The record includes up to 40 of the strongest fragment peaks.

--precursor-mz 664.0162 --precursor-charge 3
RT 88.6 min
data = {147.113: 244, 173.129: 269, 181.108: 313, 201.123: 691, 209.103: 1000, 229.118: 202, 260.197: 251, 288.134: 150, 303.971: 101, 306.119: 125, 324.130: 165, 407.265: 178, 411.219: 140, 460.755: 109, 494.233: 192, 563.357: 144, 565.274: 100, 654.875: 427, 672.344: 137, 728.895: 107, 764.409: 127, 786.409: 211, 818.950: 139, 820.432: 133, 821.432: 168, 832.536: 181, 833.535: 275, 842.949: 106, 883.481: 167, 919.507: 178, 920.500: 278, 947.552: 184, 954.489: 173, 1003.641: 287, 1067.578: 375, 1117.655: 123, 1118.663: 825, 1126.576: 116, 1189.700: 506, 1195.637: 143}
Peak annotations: y1 (147.113), y2 (260.197), y8 (947.552), y12++ (672.344), y13++ (728.895), y14++ (786.409), y15++ (842.949), y9-NH3 (1067.578), b3-H2O (288.134)
Putative IDs:
#1 GTFLDLGDSHPVLYQSLK, 0.90
PTMs: none; Formula: C91H140N22O28; Monoisotopic mass: 1989.0207 Da; Explained intensity: 18%; Taxon: Bos taurus
Likely also present: HADGIAVVGVFLK/2 at m/z 663.38, with b2 (209.103), b3 (324.130), y3 (407.265), b5 (494.233), y5 (563.357), b6 (565.274), b9 (820.432), y11 (1117.655)

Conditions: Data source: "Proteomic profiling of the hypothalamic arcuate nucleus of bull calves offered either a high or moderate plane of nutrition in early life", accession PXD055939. Taxon: Bos taurus. Conditions of this sample: material: hypothalamic arcuate nucleus. The digestion used trypsin. The instrument in this experiment was Q Exactive HF; ions were fragmented by HCD.